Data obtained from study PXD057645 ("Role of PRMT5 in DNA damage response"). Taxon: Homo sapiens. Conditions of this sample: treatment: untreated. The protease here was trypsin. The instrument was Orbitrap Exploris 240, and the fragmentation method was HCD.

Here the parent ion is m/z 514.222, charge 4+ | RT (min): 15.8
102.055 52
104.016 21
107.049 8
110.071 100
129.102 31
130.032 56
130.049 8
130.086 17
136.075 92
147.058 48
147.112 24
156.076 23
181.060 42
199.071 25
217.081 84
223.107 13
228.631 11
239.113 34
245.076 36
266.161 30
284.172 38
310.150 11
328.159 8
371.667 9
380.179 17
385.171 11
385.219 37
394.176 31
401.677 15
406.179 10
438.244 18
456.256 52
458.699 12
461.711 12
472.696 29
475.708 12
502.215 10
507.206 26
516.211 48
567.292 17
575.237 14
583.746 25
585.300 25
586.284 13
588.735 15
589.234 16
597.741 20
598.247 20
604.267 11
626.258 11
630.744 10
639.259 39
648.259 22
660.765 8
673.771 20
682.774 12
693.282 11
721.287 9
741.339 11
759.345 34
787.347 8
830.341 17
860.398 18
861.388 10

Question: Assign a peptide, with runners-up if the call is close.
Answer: DEYERHNSYTC[Propionamide]EATHK
P(correct): 90%
Other possibilities: nothing close

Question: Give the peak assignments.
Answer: imm. E 102.06, imm. H 110.07, y1-18 129.10, y1-17 130.09, imm. Y 136.08, y1 147.11, a2 217.08, y4^2 228.63, int TH 239.11, b2 245.08, y2-18 266.16, y2 284.17, int ATH 310.15, y6-17^2 371.67, y6^2 380.18, y3 385.22, y4-18 438.24, y4 456.26, b7^2 472.70, b8-18^2 507.21, b8^2 516.21, y5-18 567.29, y5 585.30, b9-18^2 588.74, b9-17^2 589.23, b9^2 597.74, b9^2 13C 598.25, b10-18^2 639.26, b5 693.28, y6-18 741.34, y6 759.35, b6 830.34, y7 860.40